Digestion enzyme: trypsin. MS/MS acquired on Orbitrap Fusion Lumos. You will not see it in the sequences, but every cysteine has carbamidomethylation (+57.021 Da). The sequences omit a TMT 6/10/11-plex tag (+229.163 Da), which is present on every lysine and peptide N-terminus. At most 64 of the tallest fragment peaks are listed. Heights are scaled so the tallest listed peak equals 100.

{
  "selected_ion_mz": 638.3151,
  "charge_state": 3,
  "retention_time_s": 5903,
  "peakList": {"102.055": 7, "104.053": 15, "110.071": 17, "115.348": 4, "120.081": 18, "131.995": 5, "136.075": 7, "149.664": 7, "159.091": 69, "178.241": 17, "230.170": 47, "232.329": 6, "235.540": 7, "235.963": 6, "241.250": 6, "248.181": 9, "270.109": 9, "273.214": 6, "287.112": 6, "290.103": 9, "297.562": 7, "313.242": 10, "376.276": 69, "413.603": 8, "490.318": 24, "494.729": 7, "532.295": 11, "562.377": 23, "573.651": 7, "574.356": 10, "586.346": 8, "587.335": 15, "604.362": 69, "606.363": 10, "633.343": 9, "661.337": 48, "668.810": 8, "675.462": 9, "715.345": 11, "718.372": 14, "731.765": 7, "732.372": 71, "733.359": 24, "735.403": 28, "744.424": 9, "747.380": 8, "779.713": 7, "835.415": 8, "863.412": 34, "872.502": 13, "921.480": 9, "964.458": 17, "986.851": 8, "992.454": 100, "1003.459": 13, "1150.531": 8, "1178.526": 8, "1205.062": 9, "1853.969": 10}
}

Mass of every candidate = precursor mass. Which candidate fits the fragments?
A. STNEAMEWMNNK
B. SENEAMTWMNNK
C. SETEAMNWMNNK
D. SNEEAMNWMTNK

A, namely STNEAMEWMNNK. b and y ions matched: 11 for A, 7 for B, 8 for C and 2 for D.

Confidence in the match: 0.99
Marked peaks: 992.45 [b7] | 732.37 [b5] | 376.28 [y1] | 604.36 [y3] | 159.09 [imm W] | 661.34 [b4] | 230.17 [intact tag] | 863.41 [b6] | 735.40 [y4] | 490.32 [y2] | 964.46 [a7] | 104.05 [imm M] | 587.34 [y3-NH3] | 718.37 [y4-NH3] | 532.30 [b3] | 715.35 [b5-NH3] | 633.34 [a4] | 921.48 [y5] | 586.35 [y3-H2O] | 835.42 [a6] | 1178.53 [b8] | 102.06 [imm E]